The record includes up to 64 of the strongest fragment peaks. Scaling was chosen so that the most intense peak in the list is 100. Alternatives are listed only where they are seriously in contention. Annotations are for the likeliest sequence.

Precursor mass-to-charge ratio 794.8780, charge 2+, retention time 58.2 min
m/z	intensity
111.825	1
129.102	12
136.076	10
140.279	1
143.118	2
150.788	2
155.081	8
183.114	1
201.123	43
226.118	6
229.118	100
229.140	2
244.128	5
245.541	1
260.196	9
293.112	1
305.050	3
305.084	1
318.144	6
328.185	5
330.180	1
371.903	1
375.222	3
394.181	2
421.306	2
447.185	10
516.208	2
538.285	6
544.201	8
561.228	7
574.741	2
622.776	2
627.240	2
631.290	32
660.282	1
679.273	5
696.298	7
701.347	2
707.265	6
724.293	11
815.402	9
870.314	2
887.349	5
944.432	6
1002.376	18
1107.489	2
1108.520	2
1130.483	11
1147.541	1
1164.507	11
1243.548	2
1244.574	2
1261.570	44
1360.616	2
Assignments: [(260.196, "y2"), (375.222, "y3"), (538.285, "y4"), (701.347, "y5"), (944.432, "y7"), (1107.489, "y8"), (1164.507, "y9"), (1261.570, "y10"), (631.290, "y10^2"), (229.118, "b2"), (328.185, "b3"), (1243.548, "y10-H2O"), (622.776, "y10-NH3^2"), (201.123, "a2"), (155.081, "internal PG"), (244.128, "internal DK"), (293.112, "internal YE"), (318.144, "internal PGY"), (447.185, "internal PGYE"), (561.228, "internal PGYEN"), (724.293, "internal PGYENY"), (136.076, "imm Y")]
Ranked matches:
* VEVPGYENYYDKL (confidence 99%)
Mods: none; Elemental formula: C74H105N15O24; Theoretical neutral mass: 1587.7457 Da; Precursor mass error: -2.7 ppm; Intensity explained: 72%; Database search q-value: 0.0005; Protein: Elongation factor 2 (SMACR_00852, A0A8S9A7J5); Location: 832-844; Protein's organism: Sordaria macrospora; Precursor neutral mass: 1587.741 Da

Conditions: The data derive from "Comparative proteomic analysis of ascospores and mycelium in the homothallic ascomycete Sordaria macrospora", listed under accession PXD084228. Organism: Sordaria macrospora. The sample: genotype: wild type; medium: SWG medium. Enzymatic digestion was performed using trypsin. Instrument used: Q Exactive HF. Fragmentation used: HCD.